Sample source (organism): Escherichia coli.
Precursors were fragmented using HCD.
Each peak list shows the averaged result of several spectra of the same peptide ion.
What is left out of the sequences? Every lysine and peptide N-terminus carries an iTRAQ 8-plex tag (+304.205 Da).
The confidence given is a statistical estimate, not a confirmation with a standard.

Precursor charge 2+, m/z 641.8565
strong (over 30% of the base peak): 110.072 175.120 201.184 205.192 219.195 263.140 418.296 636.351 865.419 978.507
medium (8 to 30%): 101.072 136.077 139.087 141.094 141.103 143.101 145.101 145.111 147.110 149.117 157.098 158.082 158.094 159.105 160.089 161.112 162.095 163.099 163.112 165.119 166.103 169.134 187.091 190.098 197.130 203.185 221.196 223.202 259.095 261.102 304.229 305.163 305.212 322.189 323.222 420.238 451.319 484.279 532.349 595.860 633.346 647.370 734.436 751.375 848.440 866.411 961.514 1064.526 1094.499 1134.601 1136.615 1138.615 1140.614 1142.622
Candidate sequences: {"LNDSNLFR": "99%"}
Theoretical neutral mass: 1281.6984 Da | Stretches of unproven order: S4-N5
Identified fragments: y1+ (175.12); y2+ (322.19); y5+ (636.35); y6+ (751.38); y7+ (865.42); b1+ (418.30); b2+ (532.35); b3+ (647.37); b5+ (848.44); b6+ (961.51); y1-NH3+ (158.09); y2-NH3+ (305.16); prec-NH3++ (633.35); tag ion (305.21); y7+ M+1 (866.41)